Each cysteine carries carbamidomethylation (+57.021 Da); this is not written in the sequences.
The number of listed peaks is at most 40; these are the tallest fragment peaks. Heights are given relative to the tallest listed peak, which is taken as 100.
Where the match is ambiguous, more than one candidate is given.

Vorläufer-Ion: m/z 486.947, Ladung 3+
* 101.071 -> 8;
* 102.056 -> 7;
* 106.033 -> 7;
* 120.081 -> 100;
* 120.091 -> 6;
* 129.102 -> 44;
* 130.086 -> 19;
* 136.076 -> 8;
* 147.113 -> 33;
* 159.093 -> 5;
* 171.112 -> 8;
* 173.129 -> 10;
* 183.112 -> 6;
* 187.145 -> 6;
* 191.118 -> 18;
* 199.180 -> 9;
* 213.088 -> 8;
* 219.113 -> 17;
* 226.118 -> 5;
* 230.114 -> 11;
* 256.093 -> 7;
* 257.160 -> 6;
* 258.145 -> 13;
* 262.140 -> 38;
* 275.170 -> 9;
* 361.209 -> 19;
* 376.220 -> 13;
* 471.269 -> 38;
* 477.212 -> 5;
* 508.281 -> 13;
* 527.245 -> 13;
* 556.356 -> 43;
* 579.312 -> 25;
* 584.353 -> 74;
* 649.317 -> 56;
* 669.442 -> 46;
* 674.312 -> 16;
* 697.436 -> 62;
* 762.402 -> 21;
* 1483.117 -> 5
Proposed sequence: RGLSGLLLGSETQK (prob. 99%)
PTMs: none
Elemental formula: C62H111N19O21
Share of listed intensity explained: 57%
Bonds covered: 7 of 13
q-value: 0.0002
Protein match: Universal stress protein (H16_A2220, Q0K9K4)
Protein positions: 118-131
Species: Cupriavidus necator
Neutral mass: 1457.819 Da
Residues the ladder does not order: R1-G5, G9-E11
Annotation: 147.11 is y1, 275.17 is y2, 376.22 is y3, 649.32 is y6, 762.40 is y7, 471.27 is b5, 584.35 is b6, 697.44 is b7, 129.10 is y1-H2O, 130.09 is y1-NH3, 257.16 is y2-H2O, 258.15 is y2-NH3, 556.36 is a6, 669.44 is a7, 101.07 is Imm-Q, 102.06 is Imm-E

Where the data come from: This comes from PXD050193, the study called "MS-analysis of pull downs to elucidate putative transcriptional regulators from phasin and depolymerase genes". Species sampled: Cupriavidus necator H16. Experimental condition: strain: Re2058/pCB113 (derived from H16); material: promoter pull-down eluate from crude protein extract; medium: mineral salts medium with canola oil and urea; treatment: promoter DNA pull-down. Peptides were generated by digestion with trypsin. Instrument = Q Exactive HF. Charge deconvolution was applied to those fragments whose charge was readable.